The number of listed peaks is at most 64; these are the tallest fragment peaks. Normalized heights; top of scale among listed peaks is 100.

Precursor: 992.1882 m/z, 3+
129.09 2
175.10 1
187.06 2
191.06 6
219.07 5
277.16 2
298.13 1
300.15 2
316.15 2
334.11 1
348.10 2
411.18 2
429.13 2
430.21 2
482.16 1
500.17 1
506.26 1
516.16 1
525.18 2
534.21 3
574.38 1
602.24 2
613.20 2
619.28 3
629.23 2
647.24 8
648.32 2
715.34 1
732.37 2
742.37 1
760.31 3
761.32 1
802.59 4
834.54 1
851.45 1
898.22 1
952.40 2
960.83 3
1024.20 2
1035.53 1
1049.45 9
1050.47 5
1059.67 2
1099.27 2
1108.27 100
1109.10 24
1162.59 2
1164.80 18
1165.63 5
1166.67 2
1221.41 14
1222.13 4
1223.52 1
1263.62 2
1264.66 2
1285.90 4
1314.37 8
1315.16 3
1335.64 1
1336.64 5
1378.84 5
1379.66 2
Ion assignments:
ion	m/z
y8	952.40
y9 +P	1049.45
y14^2+	802.59
y20^2+	1108.27
y21^2+ +I	1164.80
y22^2+ +L	1221.41
y23^2+ +E	1285.90
y24^2+ +G	1314.37
y25^2+ +E	1378.84
b2 +AF	219.07
b5 +EGE	534.21
b6 +L	647.24
b7 +I	760.31
b8^2+ +P	429.13
b6-H2O	629.23
a2	191.06
a6	619.28
b6 13C	648.32
b7 13C	761.32
Call: AFEGELIPASQIDRLATLPTYEEAIAR
Reliability: secure, 99%
Molecular formula: C133H212N34O43
Calculated monoisotopic mass: 2973.5448 Da
Backbone bonds with an ion: 10 of 26
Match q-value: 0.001
Neutral mass: 2973.543 Da
Cleavage: one end was not made by the enzyme

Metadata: The sample was digested using trypsin. MS2 spectra: HCD, acquired on Orbitrap Fusion. MS2 resolution: low (0.5 m/z tolerance).